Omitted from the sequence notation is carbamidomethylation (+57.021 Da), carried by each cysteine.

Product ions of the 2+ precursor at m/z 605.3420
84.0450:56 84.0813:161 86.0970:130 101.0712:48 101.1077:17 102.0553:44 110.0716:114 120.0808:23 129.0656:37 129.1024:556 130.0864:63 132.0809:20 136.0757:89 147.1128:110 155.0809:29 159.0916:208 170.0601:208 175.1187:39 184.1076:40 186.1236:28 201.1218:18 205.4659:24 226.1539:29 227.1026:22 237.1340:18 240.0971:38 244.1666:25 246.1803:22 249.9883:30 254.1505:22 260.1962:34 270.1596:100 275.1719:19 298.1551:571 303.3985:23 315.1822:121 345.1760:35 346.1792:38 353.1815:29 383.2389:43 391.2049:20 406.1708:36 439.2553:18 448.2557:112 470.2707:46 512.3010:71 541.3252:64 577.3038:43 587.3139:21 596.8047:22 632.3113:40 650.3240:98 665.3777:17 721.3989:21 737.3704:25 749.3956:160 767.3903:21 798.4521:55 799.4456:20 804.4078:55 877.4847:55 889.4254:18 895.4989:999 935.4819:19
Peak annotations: y1 +K (147.1128), y2 +V (246.1803), y3 +H (383.2389), y4 +S (470.2707), y8 (798.4521), y9 +P (895.4989), y9^2 (448.2557), y10^2 +K (512.3010), b2 +WK (315.1822), y1-H2O (129.1024), y1-NH3 (130.0864), y9-H2O (877.4847), y9-H2O^2 (439.2553), b2-NH3 (298.1551), internal PG (155.0809), internal SL (201.1218), internal KP (226.1539), internal HV (237.1340), immonium K-NH3 (84.0813), immonium L/I (86.0970), immonium K (101.1077), immonium H (110.0716), immonium W (159.0916)
First choice: WKPGSLASHVK - 0.99
Modifications: none
Theoretical neutral mass: 1208.6666 Da
Error: +2.4 ppm
Cleavages seen: 7 of 10
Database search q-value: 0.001
Protein's organism: Homo sapiens
Order not shown by the fragments: G4-A7

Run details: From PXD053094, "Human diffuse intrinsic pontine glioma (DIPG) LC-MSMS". The origin of the sample is Homo sapiens. Recorded for this sample: material: anti-Flag immunoprecipitate from whole-cell lysate; extract: Flag affinity pull-down, SDS-PAGE gel bands. The peptides come from proteins digested with trypsin. The measurements used Q Exactive HF as the mass spectrometer and HCD for fragmentation.